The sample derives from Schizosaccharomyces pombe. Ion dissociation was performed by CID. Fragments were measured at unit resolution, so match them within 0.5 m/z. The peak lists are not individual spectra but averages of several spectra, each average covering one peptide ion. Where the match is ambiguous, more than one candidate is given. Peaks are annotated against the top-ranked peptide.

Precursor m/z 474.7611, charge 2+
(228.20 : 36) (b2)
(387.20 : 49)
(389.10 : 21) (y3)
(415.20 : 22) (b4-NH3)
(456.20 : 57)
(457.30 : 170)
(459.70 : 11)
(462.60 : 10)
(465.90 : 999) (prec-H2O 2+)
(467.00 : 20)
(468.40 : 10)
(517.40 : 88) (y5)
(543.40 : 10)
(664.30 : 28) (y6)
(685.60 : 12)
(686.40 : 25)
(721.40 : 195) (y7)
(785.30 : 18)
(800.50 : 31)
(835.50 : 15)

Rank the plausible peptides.
LNGFGALEK
Confidence: very strong, 99%

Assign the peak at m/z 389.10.
The peak at m/z 389.10 belongs to y3, i.e. the last 3 residues (LEK), charge 1+.

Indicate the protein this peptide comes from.
Small ribosomal subunit protein mS29 (rsm23, O59677), residues 149 to 157.

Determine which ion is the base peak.
m/z 465.90: prec-H2O 2+, the whole peptide after loss of water.

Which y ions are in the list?
y3, y5, y6 and y7.